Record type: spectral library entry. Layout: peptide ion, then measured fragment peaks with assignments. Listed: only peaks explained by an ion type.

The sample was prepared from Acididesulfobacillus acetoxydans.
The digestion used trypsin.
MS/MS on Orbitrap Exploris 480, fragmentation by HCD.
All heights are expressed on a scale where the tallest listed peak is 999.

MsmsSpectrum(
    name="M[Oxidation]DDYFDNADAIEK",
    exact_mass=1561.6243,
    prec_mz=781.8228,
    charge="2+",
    msms=[(102.056, 161, "Imm-E"), (104.053, 217, "Imm-M"), (120.081, 382, "Imm-F"), (129.103, 999, "y(1)-H2O"), (130.087, 187, "y(1)-NH3"), (136.076, 487, "Imm-Y"), (147.114, 501, "y(1)"), (258.147, 187, "y(2)-H2O"), (263.072, 261, "b(2)"), (300.158, 214, "int. DAI"), (314.173, 345, "int. AIE"), (378.099, 416, "b(3)"), (460.277, 193, "y(4)"), (760.391, 289, "y(7)"), (875.407, 298, "y(8)"), (1022.472, 592, "y(9)"), (1185.538, 159, "y(10)")]
)
Probability: 99%

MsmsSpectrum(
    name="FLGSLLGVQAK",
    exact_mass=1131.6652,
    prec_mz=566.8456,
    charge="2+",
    msms=[(101.072, 31, "Imm-Q"), (120.081, 816, "Imm-F"), (129.103, 74, "y(1)-H2O"), (147.114, 31, "y(1)"), (171.114, 24, "int. LG"), (200.141, 19, "y(2)-H2O"), (201.124, 43, "y(2)-NH3"), (218.151, 44, "y(2)"), (233.166, 847, "a(2)"), (240.137, 52, "int. LGS-H2O"), (258.147, 48, "int. LGS"), (261.161, 205, "b(2)"), (285.158, 48, "int. GVQ"), (318.183, 51, "b(3)"), (328.199, 50, "y(3)-H2O"), (329.185, 68, "y(3)-NH3"), (346.210, 135, "y(3)"), (371.232, 38, "int. LGSL"), (387.207, 48, "b(4)-H2O"), (398.240, 20, "int. LGVQ"), (405.216, 33, "b(4)"), (428.253, 30, "y(4)-NH3"), (445.280, 47, "y(4)"), (490.304, 33, "a(5)"), (500.291, 23, "b(5)-H2O"), (502.301, 339, "y(5)"), (518.299, 18, "b(5)"), (615.386, 292, "y(6)"), (728.470, 135, "y(7)"), (815.503, 119, "y(8)"), (854.513, 57, "y(9)-H2O"), (872.524, 999, "y(9)"), (985.611, 93, "y(10)")]
)
Probability: 99%